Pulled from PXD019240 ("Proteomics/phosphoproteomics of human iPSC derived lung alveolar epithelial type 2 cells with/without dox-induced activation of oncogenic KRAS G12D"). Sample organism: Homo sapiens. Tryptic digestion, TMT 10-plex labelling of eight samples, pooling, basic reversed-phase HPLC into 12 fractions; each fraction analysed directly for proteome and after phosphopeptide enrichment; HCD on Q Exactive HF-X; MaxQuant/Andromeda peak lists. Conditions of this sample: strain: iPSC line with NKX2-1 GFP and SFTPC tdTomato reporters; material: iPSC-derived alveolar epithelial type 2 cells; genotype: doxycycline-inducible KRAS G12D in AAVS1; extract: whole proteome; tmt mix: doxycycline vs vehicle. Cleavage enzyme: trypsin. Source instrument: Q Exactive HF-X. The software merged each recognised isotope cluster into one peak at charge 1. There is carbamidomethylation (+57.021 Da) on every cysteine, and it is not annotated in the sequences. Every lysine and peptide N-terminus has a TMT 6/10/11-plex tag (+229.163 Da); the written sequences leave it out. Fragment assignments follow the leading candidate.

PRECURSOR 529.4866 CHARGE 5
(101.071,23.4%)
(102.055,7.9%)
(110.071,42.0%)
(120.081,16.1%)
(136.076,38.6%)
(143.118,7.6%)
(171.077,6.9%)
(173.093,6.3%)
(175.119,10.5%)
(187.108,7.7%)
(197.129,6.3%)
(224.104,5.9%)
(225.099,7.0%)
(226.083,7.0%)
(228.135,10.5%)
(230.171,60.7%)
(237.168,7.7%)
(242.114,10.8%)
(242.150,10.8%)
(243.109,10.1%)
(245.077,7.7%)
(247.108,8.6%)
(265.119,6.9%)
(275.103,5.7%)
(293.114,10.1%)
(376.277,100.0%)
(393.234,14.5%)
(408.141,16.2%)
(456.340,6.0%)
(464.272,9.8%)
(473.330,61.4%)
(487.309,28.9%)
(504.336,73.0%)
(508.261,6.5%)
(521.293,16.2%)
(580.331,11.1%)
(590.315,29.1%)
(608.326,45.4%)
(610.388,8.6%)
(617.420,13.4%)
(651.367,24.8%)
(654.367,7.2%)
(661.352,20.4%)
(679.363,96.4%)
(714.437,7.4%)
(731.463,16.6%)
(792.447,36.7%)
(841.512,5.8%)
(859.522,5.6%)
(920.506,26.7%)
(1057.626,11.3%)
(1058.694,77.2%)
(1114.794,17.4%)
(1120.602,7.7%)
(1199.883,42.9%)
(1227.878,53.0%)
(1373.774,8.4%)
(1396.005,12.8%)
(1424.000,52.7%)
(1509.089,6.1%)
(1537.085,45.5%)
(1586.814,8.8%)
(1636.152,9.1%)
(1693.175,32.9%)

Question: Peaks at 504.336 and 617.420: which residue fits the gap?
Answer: Here the gap is 113.084, a match for leucine or isoleucine (L/I) with its residue mass of 113.084.

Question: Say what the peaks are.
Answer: 376.277: y1, 504.336: y2, 617.420: y3, 731.463: y4, 859.522: y5, 393.234: b1, 464.272: b2, 521.293: b3, 608.326: b4, 679.363: b5, 792.447: b6, 920.506: b7, 487.309: y2-17, 714.437: y4-17, 590.315: b4-18, 661.352: b5-18, 580.331: a4, 651.367: a5, 173.093: TA internal, 187.108: VS internal, 228.135: VQ internal, 242.150: LQ internal, 243.109: QN internal, 245.077: ED internal, 265.119: YE-28 internal, 275.103: YE-18 internal, 293.114: YE internal, 408.141: YED internal, 101.071: imm(Q), 102.055: imm(E), 136.076: imm(Y), 230.171: tag ion

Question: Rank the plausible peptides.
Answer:
  YAGSALQYEDVSTAVQNLQK, 99%

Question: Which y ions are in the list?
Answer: y1, y2, y3, y4 and y5.

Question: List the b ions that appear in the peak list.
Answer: b1, b2, b3, b4, b5, b6 and b7.